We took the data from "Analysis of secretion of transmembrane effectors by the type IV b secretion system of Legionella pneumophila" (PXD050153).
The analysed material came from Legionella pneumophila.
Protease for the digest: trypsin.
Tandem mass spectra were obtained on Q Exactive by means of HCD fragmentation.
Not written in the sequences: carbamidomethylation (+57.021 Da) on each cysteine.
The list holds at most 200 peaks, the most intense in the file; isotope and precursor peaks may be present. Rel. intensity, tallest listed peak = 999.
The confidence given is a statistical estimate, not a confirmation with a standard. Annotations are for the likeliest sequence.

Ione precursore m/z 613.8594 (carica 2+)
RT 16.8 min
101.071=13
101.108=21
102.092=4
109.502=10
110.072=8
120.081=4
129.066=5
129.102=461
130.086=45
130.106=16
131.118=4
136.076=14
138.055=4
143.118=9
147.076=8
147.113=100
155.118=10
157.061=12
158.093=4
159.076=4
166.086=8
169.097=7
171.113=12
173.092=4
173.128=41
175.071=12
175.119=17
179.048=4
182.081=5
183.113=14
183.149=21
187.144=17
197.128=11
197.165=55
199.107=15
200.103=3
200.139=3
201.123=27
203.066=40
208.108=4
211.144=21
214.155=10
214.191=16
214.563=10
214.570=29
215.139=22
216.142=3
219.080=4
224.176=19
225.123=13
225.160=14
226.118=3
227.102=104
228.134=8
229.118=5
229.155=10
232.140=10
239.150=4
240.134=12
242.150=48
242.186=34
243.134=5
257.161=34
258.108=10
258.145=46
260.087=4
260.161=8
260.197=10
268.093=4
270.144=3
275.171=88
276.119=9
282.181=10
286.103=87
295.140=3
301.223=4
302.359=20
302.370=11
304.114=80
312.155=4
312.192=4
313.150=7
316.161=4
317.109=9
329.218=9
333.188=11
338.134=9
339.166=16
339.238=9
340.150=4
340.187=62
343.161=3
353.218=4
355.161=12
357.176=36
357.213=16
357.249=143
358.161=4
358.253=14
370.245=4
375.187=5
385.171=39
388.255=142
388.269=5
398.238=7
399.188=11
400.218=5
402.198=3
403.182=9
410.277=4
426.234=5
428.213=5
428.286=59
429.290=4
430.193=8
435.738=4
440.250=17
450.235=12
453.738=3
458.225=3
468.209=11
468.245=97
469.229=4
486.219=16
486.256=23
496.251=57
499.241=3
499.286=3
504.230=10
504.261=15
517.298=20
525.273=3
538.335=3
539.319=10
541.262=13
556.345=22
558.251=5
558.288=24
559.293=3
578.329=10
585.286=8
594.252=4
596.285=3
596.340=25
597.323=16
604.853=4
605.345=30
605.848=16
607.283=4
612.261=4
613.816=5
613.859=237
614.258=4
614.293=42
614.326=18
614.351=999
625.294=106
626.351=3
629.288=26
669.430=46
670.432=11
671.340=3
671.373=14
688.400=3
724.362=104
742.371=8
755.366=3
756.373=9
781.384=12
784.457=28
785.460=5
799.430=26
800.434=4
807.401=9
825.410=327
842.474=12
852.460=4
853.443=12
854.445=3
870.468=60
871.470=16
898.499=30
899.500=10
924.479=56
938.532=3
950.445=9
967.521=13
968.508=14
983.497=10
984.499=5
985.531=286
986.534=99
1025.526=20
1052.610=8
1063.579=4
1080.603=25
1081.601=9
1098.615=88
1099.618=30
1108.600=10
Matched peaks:
  101.071 imm(Q)
  101.108 a1
  129.102 y1-H2O
  130.086 y1-NH3
  130.106 y1-H2O iso1
  147.113 y1
  214.191 a2
  224.176 b2-H2O
  225.160 b2-NH3
  242.186 b2
  260.197 y2
  282.181 int API
  301.223 a3
  312.192 b3-NH3
  317.109 int SND
  329.218 b3
  339.238 y3-H2O
  343.161 int NDL
  357.176 int DLQ
  357.249 y3
  358.253 y3 iso1
  400.218 b7++
  410.277 y4-H2O
  426.234 b4-NH3
  428.213 int DLQA
  428.286 y4
  429.290 y4 iso1
  430.193 int ISND
  435.738 b8++
  539.319 y5-NH3
  541.262 b5-NH3
  556.345 y5
  558.288 b5
  559.293 b5 iso1
  604.853 p-H2O++
  605.345 p-NH3++
  605.848 p-NH3++ iso1
  613.859 p++
  669.430 y6
  670.432 y6 iso1
  671.373 b6
  784.457 y7
  785.460 y7 iso1
  799.430 b7
  800.434 b7 iso1
  842.474 a8
  852.460 b8-H2O
  853.443 b8-NH3
  854.445 b8-NH3 iso1
  870.468 b8
  871.470 b8 iso1
  898.499 y8
  899.500 y8 iso1
  967.521 b9
  968.508 y9-NH3
  985.531 y9
  986.534 y9 iso1
  1052.610 a10
  1063.579 b10-NH3
  1080.603 b10
  1081.601 b10 iso1
  1098.615 y10
  1099.618 y10 iso1
Top hit: KISNDLQAPIK
Reliability: near certain
PTMs: none
Theoretical neutral mass: 1225.7030 Da
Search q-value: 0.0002
Neutral mass: 1225.704 Da
Termini: one end was not made by the enzyme
Order not shown by the fragments: none